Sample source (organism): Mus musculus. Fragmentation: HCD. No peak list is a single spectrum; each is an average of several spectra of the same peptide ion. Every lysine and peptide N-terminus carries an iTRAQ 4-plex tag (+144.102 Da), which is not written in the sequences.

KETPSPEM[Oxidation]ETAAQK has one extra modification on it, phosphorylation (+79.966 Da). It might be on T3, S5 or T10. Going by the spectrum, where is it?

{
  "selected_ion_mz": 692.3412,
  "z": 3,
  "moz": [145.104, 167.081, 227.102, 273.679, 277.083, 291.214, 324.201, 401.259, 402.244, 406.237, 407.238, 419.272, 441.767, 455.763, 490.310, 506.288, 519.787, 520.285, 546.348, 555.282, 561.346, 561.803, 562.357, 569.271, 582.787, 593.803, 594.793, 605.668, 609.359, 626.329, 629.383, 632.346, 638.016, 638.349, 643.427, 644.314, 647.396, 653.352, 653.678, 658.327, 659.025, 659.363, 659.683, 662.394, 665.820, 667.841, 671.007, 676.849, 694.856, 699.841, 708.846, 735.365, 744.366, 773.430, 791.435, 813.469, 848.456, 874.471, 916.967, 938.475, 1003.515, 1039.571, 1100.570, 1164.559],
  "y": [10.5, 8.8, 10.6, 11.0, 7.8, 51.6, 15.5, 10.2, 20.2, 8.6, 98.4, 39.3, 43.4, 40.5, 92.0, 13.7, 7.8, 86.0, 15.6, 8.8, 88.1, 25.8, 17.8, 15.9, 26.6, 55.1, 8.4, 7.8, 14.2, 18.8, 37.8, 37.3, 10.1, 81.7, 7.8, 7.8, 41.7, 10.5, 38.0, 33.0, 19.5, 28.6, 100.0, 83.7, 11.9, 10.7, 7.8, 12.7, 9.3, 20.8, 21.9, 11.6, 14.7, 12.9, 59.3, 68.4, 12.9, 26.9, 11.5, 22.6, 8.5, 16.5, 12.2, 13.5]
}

b3^2+ at 324.201 and b3 at 647.396 can be matched with the modification on S5, but not with it on T3. Supporting ion data: y9^2+ at 582.787, y5 at 662.394 and y6 at 791.435. Fit: S5, not T10. It sits on S5: KETPS[Phospho]PEM[Oxidation]ETAAQK.

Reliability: 0.99
Labelled peaks:
227.102  internal PE
273.679  b2^2+
277.083  internal EM[Oxidation]
291.214  y1
324.201  b3^2+
401.259  y2-18
402.244  y2-17
407.238  b5-98^2+
419.272  y2
455.763  b6-98^2+
490.310  y3
520.285  b7-98^2+
546.348  b2
561.346  y4
562.357  y4 M+1
569.271  b7^2+
582.787  y9^2+
593.803  b8-98^2+
629.383  b3-18
647.396  b3
658.327  b9-98^2+
659.683  p-98^3+
662.394  y5
665.820  y11-98^2+
671.007  p-64^3+
708.846  b10-98^2+
744.366  b11-98^2+
773.430  y6-18
791.435  y6
813.469  b5-98
874.471  y7-64
938.475  y7
1003.515  y8-64
1039.571  b7-98
1100.570  y9-64
1164.559  y9